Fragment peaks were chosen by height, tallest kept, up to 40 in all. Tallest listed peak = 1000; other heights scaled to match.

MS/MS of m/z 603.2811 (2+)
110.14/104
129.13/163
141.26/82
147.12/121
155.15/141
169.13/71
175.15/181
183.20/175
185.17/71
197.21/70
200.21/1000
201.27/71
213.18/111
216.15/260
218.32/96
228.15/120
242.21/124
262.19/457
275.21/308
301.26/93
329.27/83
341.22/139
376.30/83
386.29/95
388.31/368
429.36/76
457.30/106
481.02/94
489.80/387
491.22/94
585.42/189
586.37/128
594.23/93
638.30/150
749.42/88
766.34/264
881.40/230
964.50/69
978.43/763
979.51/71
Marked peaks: 175.15 y1 +R, 262.19 y2 +S, 491.22 y4 +ND, 638.30 y5 +F, 766.34 y6 +Q, 881.40 y7 +D, 978.43 y8 +P, 489.80 y8 2+, 228.15 b2 +NL, 749.42 y6-NH3, 200.21 a2, 594.23 precursor-H2O 2+, 979.51 y8 iso1
Best hit: NLPDQFNDSR
Estimated confidence: confident
Mods: none | Chemical formula: C50H76N16O19 | Monoisotopic mass: 1204.5473 Da | Bond coverage: 7 of 9 | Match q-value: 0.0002

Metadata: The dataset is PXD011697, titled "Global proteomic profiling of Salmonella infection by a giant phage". organism=Salmonella phage SPN3US. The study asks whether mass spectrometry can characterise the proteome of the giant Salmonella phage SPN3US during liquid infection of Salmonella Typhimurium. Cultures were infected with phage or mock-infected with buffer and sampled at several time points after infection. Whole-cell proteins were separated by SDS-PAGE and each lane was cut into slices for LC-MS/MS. Experimental condition: material: cells; medium: M9CA medium with glucose. The protein sample was treated with trypsin for digestion. Acquisition instrument: Orbitrap Fusion Lumos. Low-resolution MS/MS; allow 0.5 m/z on fragment masses.